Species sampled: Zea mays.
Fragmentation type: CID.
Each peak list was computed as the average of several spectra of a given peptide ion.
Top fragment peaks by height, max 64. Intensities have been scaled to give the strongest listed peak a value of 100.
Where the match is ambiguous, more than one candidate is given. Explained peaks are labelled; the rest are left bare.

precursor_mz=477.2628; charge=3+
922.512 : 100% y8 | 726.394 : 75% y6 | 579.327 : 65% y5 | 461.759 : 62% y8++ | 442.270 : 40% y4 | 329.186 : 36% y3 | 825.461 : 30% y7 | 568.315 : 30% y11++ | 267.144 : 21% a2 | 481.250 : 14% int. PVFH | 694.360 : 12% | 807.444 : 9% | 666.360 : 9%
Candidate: FFGGVPVFHIPGR (prob. 99%)
Elemental formula: C71H100N18O14
Theoretical neutral mass: 1428.7666 Da